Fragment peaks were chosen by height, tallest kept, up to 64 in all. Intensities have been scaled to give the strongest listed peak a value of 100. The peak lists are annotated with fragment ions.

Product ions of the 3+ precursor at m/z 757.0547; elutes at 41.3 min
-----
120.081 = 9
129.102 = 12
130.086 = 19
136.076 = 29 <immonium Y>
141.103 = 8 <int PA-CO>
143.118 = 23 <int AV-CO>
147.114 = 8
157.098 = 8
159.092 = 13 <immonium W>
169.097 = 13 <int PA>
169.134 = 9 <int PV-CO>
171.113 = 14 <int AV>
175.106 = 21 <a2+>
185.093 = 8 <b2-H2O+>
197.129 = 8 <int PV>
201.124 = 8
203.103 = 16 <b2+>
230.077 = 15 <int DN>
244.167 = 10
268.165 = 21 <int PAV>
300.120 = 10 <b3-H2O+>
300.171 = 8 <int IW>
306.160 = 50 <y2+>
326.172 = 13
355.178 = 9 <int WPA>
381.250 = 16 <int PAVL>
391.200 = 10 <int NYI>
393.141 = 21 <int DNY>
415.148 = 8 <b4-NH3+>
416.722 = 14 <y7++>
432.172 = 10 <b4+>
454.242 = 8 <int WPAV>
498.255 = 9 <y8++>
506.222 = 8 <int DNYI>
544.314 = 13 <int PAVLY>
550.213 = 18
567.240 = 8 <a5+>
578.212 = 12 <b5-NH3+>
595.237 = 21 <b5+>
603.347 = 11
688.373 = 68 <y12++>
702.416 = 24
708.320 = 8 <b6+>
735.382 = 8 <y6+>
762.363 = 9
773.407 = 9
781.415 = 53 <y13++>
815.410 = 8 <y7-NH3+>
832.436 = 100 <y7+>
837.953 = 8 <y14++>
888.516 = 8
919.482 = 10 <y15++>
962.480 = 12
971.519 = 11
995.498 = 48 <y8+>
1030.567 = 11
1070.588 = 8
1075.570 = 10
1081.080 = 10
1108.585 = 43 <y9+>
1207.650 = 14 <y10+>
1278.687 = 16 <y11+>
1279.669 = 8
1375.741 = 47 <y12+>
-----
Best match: TTDNYIWPAVLYPVSKDMR - near certain
Calculated monoisotopic mass: 2268.1249 Da
Precursor error: +7.7 ppm
Matched intensity: 79%
Cleavages seen: 12 of 18
Protein: Glyceraldehyde-3-phosphate dehydrogenase (NADP(+)) (Celly_2751, F0RAZ1)
Neutral mass: 2268.142 Da
Residues the ladder does not order: D3-N4, V14-D17, M18-R19

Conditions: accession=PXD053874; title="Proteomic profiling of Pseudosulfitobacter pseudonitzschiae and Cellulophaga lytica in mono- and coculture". Organisms in this study: Cellulophaga lytica and Pseudosulfitobacter pseudonitzschiae. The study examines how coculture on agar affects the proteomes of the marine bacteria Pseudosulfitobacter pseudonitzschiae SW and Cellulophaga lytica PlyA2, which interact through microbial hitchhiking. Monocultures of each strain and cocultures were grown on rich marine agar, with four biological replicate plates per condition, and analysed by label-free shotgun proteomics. The sample: material: cells from agar colonies; medium: RMAR agar (1.2% agar). The protease here was trypsin. Spectra were acquired by HCD fragmentation; the instrument was Orbitrap Exploris 480.